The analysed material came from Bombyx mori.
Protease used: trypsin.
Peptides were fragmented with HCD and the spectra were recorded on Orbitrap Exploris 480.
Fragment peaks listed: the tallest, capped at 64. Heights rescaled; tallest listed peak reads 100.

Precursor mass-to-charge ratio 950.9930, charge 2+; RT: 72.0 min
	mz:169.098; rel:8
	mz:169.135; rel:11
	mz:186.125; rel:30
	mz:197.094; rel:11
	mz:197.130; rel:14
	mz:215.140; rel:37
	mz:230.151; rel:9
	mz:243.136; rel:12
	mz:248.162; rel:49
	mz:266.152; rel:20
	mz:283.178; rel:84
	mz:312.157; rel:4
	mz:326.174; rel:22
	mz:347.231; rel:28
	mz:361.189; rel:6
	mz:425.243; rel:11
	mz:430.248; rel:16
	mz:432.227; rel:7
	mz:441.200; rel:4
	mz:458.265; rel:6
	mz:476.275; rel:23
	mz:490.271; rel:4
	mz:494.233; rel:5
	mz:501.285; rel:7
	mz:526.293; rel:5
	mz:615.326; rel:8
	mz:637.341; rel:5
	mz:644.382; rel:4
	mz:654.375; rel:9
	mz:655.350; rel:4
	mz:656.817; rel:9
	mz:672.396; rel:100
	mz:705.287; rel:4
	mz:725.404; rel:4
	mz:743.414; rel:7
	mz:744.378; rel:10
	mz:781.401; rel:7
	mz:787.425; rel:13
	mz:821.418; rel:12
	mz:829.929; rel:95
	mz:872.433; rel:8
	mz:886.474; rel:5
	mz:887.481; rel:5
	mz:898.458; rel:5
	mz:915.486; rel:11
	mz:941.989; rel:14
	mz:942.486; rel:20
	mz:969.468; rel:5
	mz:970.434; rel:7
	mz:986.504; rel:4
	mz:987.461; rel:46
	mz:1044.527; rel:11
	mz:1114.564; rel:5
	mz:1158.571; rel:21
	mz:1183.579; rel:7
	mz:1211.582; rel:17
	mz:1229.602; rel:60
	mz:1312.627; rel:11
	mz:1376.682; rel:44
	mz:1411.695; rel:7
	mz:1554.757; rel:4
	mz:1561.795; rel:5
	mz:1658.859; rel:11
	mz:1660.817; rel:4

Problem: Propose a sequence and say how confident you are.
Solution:
#1 ELPK(cam)FANEQDPVEVTK, probable, 90%

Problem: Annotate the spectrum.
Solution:
248.162 y2
347.231 y3
476.275 y4
672.396 y6
787.425 y7
915.486 y8
1044.527 y9
1158.571 y10
1376.682 y12
1561.795 y13
781.401 y13^2+
1658.859 y14
829.929 y14^2+
886.474 y15^2+
243.136 b2
743.414 b6
986.504 b8
1114.564 b9
1554.757 b13
230.151 y2-H2O
458.265 y4-H2O
898.458 y8-NH3
821.418 y14-NH3^2+
655.350 b5-NH3
725.404 b6-H2O
969.468 b8-NH3
1211.582 b10-H2O
215.140 a2
941.989 precursor-H2O^2+
942.486 precursor-NH3^2+
169.135 int(PV-CO)
197.130 int(PV)
283.178 int(PK(cam))
312.157 int(DPV)
326.174 int(PVE)
425.243 int(PVEV)
430.248 int(PK(cam)F)
441.200 int(DPVE)
501.285 int(PK(cam)FA)
526.293 int(PVEVT)
615.326 int(PK(cam)FAN)

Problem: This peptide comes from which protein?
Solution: Vitellogenin (VG, Q27309), residues 200 to 215; number of other genes with the same peptide: 1.

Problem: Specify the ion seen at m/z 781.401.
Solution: At m/z 781.401 the ion is y13^2+, which denotes the last 13 residues (KFANEQDPVEVTK), charge 2+.

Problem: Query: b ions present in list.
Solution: b2, b6, b8, b9 and b13.